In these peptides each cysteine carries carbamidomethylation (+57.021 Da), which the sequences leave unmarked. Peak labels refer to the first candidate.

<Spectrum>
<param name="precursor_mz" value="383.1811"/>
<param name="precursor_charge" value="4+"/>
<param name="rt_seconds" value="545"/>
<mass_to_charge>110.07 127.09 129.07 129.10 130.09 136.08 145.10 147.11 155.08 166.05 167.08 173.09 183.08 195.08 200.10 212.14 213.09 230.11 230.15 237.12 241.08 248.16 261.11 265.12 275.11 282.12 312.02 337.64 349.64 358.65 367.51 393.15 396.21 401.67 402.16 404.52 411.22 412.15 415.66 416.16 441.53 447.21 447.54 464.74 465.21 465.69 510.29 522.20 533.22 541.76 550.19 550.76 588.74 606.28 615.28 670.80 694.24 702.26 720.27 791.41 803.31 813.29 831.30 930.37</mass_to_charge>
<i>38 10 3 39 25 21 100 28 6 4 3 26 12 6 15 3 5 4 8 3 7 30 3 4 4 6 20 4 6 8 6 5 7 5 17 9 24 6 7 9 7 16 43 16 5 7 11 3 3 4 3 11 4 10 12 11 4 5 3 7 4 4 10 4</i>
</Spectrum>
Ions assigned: 147.11 -> y1 +K | 248.16 -> y2 +T | 411.22 -> y3 +Y | 510.29 -> y4 +V | 791.41 -> y7 +GSH | 396.21 -> y7^2 | 464.74 -> y8^2 +H | 550.76 -> y10^2 +GD | 367.51 -> y10^3 | 615.28 -> y11^2 +E | 173.09 -> b2 +TA | 129.10 -> y1-H2O | 130.09 -> y1-NH3 | 230.15 -> y2-H2O | 541.76 -> y10-H2O^2 | 606.28 -> y11-H2O^2 | 670.80 -> y12-NH3^2 | 155.08 -> b2-H2O | 145.10 -> a2 | 200.10 -> int(AQ) | 237.12 -> int(YT-CO) | 265.12 -> int(YT) | 282.12 -> int(HGS) | 110.07 -> immonium H | 136.08 -> immonium Y
Best hit: TAQEGDHGSHVYTK - secure
Mods: none
Backbone bonds with an ion: 9 of 13
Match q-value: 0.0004
From protein: Alpha-2-macroglobulin (A2M, P01023)
Protein positions: 1134-1147
Protein's organism: Homo sapiens
Observed mass: 1528.695 Da
Residues whose order the peaks leave open: T1-A2, G5-D6, G8-H10

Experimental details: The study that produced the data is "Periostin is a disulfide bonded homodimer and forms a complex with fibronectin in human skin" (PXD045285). The sample derives from Homo sapiens. The sample: material: pulmonary fibroblasts; fraction: gel band 7; extract: silver-stained gel band, in-gel tryptic digest. Proteolysis: trypsin. MS2 spectra: HCD, acquired on Orbitrap Eclipse.